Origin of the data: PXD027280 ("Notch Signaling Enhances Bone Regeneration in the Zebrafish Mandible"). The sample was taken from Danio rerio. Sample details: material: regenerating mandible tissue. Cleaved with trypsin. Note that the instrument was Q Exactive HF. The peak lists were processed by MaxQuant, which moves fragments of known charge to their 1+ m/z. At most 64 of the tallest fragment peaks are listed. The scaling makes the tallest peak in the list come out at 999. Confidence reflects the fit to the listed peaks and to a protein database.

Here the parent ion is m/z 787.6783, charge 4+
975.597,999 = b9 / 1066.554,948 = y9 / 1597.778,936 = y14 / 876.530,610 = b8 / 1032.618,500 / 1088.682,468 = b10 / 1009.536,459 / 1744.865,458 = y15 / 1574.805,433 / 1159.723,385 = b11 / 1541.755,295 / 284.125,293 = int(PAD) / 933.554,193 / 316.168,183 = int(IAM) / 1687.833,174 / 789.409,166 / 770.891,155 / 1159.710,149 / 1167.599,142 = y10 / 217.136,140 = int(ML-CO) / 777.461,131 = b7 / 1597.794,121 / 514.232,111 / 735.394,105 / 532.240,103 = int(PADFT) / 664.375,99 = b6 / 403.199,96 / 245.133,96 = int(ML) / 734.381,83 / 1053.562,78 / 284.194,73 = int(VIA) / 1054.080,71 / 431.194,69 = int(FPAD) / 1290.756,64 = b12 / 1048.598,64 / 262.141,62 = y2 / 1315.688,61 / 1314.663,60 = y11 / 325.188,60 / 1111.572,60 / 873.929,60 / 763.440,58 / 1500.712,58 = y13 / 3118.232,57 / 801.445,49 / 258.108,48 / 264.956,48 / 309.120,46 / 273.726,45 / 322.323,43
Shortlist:
#1 ILSHNVIVVIAMLFPADFTPEVH[Carbamidomethyl]VSVDK (0.55)
#2 ILSHNVIVVIAMLFPADFTPE[Carbamidomethyl]VHVSVDK (0.10)
Positional isomers that this scan does not fully resolve.
Precursor neutral mass: 3146.684 Da